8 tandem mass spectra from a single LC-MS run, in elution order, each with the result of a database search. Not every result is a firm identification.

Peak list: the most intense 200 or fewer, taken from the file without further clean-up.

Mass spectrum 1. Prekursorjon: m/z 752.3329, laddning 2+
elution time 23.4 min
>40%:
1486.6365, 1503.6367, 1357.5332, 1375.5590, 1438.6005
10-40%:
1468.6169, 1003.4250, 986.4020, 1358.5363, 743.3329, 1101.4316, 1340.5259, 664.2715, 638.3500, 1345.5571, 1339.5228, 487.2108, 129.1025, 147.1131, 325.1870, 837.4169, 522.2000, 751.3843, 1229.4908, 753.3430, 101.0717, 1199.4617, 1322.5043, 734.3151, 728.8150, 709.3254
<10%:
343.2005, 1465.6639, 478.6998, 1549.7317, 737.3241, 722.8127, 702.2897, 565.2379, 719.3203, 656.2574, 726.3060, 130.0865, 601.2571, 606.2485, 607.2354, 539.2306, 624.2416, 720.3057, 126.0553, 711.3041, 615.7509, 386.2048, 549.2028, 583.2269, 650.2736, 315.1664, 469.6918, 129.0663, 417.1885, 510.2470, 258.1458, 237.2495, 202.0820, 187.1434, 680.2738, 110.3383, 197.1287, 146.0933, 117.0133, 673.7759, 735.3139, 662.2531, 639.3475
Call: NSLAQDYRDQQK + a calcium ion in place of two protons (+37.947 Da) (site open)
Estimated confidence: 90%
Identified fragments:
imm. Q: 101.0717
y(1)-H2O: 129.1025
y(1)-NH3: 130.0865
y(1): 147.1131
b(2): 202.0820
y(2)-NH3: 258.1458
b(3): 315.1664
b(4): 386.2048
b(10)-H2O++: 606.2485
precursor-H2O++: 743.3329
y(6): 837.4169
b(8): 986.4020
b(9): 1101.4316
b(10): 1229.4908
b(11)-H2O: 1339.5228
b(11)-NH3: 1340.5259
b(11): 1357.5332
b(11) isotope: 1358.5363

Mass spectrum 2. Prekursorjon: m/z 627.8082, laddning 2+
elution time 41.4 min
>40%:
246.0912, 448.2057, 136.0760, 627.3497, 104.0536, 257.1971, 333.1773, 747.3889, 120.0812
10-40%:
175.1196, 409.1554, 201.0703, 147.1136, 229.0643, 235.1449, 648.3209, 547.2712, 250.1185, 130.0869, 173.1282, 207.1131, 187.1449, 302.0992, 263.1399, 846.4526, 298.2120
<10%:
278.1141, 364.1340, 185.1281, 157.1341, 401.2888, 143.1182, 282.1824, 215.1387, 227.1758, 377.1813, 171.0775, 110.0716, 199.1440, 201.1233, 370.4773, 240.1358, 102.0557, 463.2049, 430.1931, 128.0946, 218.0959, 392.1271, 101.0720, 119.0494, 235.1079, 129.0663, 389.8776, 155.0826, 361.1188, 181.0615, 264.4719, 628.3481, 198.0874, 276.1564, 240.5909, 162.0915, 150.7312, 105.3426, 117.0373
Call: MNYVVTVN[+0.9840]GEK
Estimated confidence: 99%
Identified fragments:
imm. E: 102.0557
imm. M: 104.0536
y(1)-NH3: 130.0869
imm. Y: 136.0760
y(1): 147.1136
internal VT-CO: 173.1282
internal VV: 199.1440
internal VT: 201.1233
a(2): 218.0959
b(2)-NH3: 229.0643
internal YV-CO: 235.1449
b(2): 246.0912
internal NY-CO: 250.1185
internal YV: 263.1399
y(2): 276.1564
internal NY: 278.1141
internal N[+0.9840]GE: 302.0992
y(3): 333.1773
internal NYV: 377.1813
b(3)-NH3: 392.1271
b(3): 409.1554
y(4)-H2O: 430.1931
y(4): 448.2057
y(5): 547.2712
y(6): 648.3209
y(7): 747.3889
y(8): 846.4526

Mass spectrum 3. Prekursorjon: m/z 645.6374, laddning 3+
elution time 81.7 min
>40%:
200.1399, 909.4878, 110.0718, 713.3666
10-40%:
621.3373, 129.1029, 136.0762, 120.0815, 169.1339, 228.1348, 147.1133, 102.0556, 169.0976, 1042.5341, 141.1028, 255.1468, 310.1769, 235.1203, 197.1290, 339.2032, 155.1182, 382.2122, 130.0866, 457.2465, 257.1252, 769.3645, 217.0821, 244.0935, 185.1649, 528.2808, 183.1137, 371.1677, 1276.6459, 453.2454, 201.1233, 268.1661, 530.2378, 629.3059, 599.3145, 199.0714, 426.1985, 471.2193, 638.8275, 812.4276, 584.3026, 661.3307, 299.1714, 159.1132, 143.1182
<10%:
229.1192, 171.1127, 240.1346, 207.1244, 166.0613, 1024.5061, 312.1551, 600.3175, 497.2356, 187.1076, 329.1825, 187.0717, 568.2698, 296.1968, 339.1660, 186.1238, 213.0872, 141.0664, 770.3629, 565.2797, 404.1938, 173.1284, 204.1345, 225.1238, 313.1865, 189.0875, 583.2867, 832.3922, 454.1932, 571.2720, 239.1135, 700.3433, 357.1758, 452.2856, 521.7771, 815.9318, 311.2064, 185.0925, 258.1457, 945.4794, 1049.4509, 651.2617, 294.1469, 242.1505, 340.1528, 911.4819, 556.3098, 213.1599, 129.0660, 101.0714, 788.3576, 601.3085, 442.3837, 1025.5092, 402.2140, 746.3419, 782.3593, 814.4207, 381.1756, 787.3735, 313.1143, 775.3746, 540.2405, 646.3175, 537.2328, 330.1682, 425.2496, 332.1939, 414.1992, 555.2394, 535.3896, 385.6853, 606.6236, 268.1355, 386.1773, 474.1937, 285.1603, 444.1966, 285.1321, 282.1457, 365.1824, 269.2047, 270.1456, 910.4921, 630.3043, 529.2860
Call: HTFSGVASVESSSGEAFHV
Estimated confidence: 30%
Identified fragments:
imm. E: 102.0556
imm. H: 110.0718
imm. F: 120.0815
b(2): 239.1135
y(2): 255.1468
b(3): 386.1773
y(3): 402.2140
b(5): 530.2378
a(6): 601.3085
b(6): 629.3059
b(6) isotope: 630.3043
b(7): 700.3433
y(7): 746.3419
b(8)-H2O: 769.3645
b(8)-H2O isotope: 770.3629
b(8): 787.3735
y(10): 1049.4509

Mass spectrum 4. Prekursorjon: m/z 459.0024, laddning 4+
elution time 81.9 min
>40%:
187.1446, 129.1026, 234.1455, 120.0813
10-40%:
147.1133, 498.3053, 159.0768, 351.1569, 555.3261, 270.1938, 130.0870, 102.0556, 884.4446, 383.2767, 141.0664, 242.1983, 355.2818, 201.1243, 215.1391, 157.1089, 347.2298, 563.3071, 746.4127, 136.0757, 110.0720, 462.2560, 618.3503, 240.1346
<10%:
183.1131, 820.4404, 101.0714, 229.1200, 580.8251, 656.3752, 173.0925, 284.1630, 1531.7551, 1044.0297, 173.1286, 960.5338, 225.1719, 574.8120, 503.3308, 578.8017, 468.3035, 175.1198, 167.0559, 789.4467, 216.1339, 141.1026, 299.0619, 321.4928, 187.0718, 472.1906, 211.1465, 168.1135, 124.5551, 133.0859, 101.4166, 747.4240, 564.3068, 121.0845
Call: RIIDGEAEKGSLTDLSK isolated at M+1
Estimated confidence: 99%
Identified fragments:
imm. E: 102.0556
y(1)-H2O: 129.1026
y(1)-NH3: 130.0870
y(1): 147.1133
y(2)-H2O: 216.1339
y(2): 234.1455
a(2): 242.1983
b(2): 270.1938
y(3): 347.2298
a(3): 355.2818
b(3): 383.2767
y(4): 462.2560
b(4): 498.3053
b(5): 555.3261
y(5): 563.3071
y(5) isotope: 564.3068
y(11)++: 574.8120
b(11)++: 578.8017
y(8): 820.4404
b(8): 884.4446

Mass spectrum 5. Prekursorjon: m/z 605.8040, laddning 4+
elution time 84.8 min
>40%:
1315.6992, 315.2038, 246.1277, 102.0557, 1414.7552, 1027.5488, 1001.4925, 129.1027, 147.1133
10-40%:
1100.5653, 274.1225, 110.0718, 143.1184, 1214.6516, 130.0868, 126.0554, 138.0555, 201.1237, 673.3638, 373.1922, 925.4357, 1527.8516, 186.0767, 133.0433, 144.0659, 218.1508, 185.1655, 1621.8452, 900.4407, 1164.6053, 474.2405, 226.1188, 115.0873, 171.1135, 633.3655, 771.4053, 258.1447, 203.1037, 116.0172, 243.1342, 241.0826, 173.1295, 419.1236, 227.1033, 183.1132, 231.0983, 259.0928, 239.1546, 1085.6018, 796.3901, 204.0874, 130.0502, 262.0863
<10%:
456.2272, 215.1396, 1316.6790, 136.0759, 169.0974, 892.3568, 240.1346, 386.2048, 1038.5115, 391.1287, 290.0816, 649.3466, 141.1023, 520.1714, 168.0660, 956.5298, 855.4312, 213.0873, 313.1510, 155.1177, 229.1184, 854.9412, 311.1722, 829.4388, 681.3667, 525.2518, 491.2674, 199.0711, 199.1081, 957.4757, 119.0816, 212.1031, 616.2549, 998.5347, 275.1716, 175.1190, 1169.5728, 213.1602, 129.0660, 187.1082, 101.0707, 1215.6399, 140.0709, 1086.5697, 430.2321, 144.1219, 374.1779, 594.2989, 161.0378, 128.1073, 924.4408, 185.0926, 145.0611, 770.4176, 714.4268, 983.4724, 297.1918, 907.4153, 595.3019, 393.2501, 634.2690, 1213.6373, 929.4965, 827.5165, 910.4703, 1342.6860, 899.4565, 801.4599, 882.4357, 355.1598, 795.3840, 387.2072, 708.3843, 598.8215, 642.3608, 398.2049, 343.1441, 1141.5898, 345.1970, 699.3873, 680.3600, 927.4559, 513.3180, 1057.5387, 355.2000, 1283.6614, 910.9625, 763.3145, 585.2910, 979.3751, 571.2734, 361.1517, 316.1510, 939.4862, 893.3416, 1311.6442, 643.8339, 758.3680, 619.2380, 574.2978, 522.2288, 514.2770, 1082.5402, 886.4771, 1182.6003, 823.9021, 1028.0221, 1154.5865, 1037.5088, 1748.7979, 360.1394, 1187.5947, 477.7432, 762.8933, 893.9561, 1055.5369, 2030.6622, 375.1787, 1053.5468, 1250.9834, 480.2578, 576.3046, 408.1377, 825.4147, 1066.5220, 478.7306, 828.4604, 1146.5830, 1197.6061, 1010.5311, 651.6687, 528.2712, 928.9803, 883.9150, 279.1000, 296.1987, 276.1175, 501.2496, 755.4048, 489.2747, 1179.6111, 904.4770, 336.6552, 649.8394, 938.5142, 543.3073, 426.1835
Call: C[+57.0215]IVTC[+57.0215]EELVTEEEIRKDPAK isolated at M+1
Estimated confidence: 99%
Identified fragments:
imm. E: 102.0557
y(1)-H2O: 129.1027
y(1)-NH3: 130.0868
a(1): 133.0433
y(1): 147.1133
y(2)-NH3: 201.1237
y(2): 218.1508
a(2): 246.1277
b(2): 274.1225
y(3)-H2O: 297.1918
y(3): 315.2038
a(3): 345.1970
internal TEE: 360.1394
b(3): 373.1922
internal TC[+57.0215]E: 391.1287
internal C[+57.0215]EE: 419.1236
y(4): 430.2321
b(4)-H2O: 456.2272
b(4): 474.2405
internal IRKD: 513.3180
internal TC[+57.0215]EE: 520.1714
y(9)++: 543.3073
y(10)-H2O++: 598.8215
b(5)-H2O: 616.2549
b(5): 634.2690
y(11)-H2O++: 649.3466
y(11)-NH3++: 649.8394
y(6): 714.4268
b(19)+++: 758.3680
b(6): 763.3145
y(7): 827.5165
b(7): 892.3568
y(9): 1085.6018
y(10)-NH3: 1197.6061
y(10): 1214.6516
y(11): 1315.6992
y(12): 1414.7552
y(13): 1527.8516

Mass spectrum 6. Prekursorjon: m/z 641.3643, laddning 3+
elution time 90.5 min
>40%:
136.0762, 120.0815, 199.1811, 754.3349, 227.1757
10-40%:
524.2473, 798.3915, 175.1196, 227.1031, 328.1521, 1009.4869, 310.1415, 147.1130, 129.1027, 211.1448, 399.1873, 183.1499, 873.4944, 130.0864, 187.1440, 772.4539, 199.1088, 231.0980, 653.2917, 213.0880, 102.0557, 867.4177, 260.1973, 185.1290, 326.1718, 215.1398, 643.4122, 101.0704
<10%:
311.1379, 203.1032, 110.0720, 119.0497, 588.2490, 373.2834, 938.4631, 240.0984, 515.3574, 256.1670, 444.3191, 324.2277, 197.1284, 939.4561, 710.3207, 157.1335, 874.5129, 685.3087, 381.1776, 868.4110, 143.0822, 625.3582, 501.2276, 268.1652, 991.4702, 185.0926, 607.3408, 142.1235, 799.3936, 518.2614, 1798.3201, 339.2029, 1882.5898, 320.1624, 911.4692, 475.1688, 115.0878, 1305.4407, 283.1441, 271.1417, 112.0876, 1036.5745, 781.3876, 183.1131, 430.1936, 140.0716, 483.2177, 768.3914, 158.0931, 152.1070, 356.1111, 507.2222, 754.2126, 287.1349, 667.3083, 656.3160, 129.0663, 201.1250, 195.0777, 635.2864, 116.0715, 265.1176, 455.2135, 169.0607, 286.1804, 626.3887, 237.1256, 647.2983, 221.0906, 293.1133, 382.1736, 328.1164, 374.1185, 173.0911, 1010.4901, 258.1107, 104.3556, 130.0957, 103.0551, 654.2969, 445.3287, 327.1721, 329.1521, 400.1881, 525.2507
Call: ILLPETAFYTEQAALLK isolated at M+1
Estimated confidence: 99%
Identified fragments:
imm. Q: 101.0704
imm. E: 102.0557
imm. F: 120.0815
y(1)-H2O: 129.1027
y(1)-NH3: 130.0864
imm. Y: 136.0762
y(1): 147.1130
y(3)++: 187.1440
a(2): 199.1811
b(2): 227.1757
internal AAL: 256.1670
y(2): 260.1973
internal QAA: 271.1417
internal PET-H2O: 310.1415
internal TAF: 320.1624
internal LLP: 324.2277
internal PET: 328.1521
internal PET isotope: 329.1521
y(3): 373.2834
internal AFY: 382.1736
internal PETA: 399.1873
internal PETA isotope: 400.1881
internal TEQA: 430.1936
y(4): 444.3191
y(5): 515.3574
y(6)-NH3: 626.3887
y(6): 643.4122
y(7): 772.4539
y(8): 873.4944
y(9): 1036.5745

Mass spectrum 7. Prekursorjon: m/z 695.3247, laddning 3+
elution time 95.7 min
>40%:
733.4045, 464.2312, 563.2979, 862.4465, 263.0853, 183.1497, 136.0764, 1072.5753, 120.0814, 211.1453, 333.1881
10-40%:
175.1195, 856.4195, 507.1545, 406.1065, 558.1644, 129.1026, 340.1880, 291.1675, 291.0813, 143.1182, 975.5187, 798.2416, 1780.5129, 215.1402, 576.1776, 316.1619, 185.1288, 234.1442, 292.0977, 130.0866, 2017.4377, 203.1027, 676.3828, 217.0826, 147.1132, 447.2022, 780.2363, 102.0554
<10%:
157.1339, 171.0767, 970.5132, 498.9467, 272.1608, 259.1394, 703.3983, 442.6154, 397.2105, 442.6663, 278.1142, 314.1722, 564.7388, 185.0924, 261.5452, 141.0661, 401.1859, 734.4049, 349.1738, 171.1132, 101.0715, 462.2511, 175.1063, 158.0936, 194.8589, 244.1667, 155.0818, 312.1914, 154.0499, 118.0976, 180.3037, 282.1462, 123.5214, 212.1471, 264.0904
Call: C[+39.9949]FDTSM[+15.9949]GLTPLEGLVMGTR
Estimated confidence: 75%
Identified fragments:
imm. E: 102.0554
imm. F: 120.0814
internal GL-CO: 143.1182
y(1)-NH3: 158.0936
internal GL: 171.1132
y(1): 175.1195
internal PL-CO: 183.1497
internal PL: 211.1453
internal PL isotope: 212.1471
internal LT: 215.1402
internal DT: 217.0826
y(2)-NH3: 259.1394
a(2): 263.0853
a(2) isotope: 264.0904
internal GLT: 272.1608
b(2): 291.0813
internal SM[+15.9949]G: 292.0977
internal LTP: 312.1914
y(3)-NH3: 316.1619
y(3): 333.1881
internal PLE: 340.1880
internal PLEG: 397.2105
b(3): 406.1065
y(4)-NH3: 447.2022
y(4): 464.2312
b(4): 507.1545
y(5): 563.2979
b(5)-H2O: 576.1776
y(6): 676.3828
y(7): 733.4045
y(7) isotope: 734.4049
b(7)-H2O: 780.2363
b(7): 798.2416
y(8): 862.4465
y(10): 1072.5753

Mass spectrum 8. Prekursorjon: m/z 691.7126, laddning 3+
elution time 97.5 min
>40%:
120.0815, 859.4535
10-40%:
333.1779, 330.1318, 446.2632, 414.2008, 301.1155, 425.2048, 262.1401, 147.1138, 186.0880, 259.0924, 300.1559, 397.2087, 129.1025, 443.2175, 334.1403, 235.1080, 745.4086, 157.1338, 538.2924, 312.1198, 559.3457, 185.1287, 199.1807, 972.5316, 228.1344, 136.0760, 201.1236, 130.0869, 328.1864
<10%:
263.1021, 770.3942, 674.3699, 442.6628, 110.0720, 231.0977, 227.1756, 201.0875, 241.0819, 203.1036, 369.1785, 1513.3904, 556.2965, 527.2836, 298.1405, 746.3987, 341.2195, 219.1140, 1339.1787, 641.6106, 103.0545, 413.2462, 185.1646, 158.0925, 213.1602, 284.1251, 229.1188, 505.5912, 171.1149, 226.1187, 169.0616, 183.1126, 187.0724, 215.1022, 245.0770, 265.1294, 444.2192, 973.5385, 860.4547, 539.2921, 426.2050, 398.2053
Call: EEAILVDFALLNADILADK
Estimated confidence: 99%
Identified fragments:
imm. F: 120.0815
y(1)-H2O: 129.1025
y(1)-NH3: 130.0869
y(1): 147.1138
internal AI-CO: 157.1338
internal NA-CO: 158.0925
internal AI: 185.1287
internal LV-CO: 185.1646
internal NA: 186.0880
internal AD: 187.0724
internal IL-CO: 199.1807
internal EA: 201.0875
internal DI-CO: 201.1236
internal LV: 213.1602
internal VD: 215.1022
internal FA: 219.1140
internal IL: 227.1756
internal LN: 228.1344
internal DI: 229.1188
a(2): 231.0977
internal DF-CO: 235.1080
b(2)-H2O: 241.0819
b(2): 259.0924
y(2): 262.1401
internal DF: 263.1021
internal ADI: 300.1559
internal NAD: 301.1155
b(3)-H2O: 312.1198
internal LVD: 328.1864
b(3): 330.1318
y(3): 333.1779
internal DFA: 334.1403
internal LLN: 341.2195
internal LNAD: 414.2008
b(4)-H2O: 425.2048
b(4)-H2O isotope: 426.2050
b(4): 443.2175
b(4) isotope: 444.2192
y(4): 446.2632
b(5)-H2O: 538.2924
b(5)-H2O isotope: 539.2921
b(5): 556.2965
y(5): 559.3457
y(6): 674.3699
y(7): 745.4086
b(7): 770.3942
y(8): 859.4535
y(8) isotope: 860.4547
y(9): 972.5316
y(9) isotope: 973.5385

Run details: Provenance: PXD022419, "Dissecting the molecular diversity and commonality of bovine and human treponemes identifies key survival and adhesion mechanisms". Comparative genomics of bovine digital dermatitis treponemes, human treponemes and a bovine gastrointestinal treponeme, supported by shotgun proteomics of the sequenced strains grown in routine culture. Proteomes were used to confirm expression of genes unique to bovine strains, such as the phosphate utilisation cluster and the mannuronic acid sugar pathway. Sample conditions: organism: Treponema sp. T19; material: cell pellet. The digestion used trypsin. Measured on Q Exactive.